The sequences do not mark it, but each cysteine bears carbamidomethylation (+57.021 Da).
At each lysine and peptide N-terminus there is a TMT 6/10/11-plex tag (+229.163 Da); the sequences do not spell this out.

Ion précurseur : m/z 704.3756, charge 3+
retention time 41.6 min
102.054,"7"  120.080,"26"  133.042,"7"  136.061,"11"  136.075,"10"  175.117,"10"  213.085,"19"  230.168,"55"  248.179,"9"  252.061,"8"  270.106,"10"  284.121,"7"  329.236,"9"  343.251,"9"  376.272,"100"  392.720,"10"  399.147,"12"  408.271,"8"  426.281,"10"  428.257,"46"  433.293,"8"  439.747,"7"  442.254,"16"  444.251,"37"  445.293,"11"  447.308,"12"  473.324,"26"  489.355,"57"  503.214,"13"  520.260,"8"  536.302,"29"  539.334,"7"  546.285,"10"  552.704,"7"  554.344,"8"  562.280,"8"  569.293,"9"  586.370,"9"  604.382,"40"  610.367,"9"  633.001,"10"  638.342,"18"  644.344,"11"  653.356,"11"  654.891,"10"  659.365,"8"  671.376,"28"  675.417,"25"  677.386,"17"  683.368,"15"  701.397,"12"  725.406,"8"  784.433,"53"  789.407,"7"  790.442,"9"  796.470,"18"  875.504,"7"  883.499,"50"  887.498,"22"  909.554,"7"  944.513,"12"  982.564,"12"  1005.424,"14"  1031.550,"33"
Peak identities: y1 +K 376.272 | y2 +I 489.355 | y3 +D 604.382 | y4 +A 675.417 | y5 +D 790.442 | y6 +P 887.498 | y6^2 444.251 | y7 +G 944.513 | y8 +S 1031.550 | b1 +L 343.251 | b4 +SVG 586.370 | b5 +D 701.397 | b6-H3PO4 784.433 | b7-H3PO4 883.499 | b8-H3PO4 982.564 | internal PD 213.085 | internal GPD 270.106 | internal PDA 284.121 | internal PDAD 399.147 | cleaved tag 230.168
Possible peptides:
  LSVGDT[Phospho]VVSGPDADIK	confident, 99%
Modifications: phosphorylation on T6; Chemical formula: C83[13C]8H154N19[15N]2O33P; Precursor mass error: +4.0 ppm; Cleavages seen: 11 of 15; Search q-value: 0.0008; Taxon: Clostridium acetobutylicum; Order not fixed by the main ion series: S2-G4, T6-V8

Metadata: The analysed material came from Clostridium acetobutylicum. Protease used: trypsin. Fragmentation was carried out by HCD, with Q Exactive as the instrument.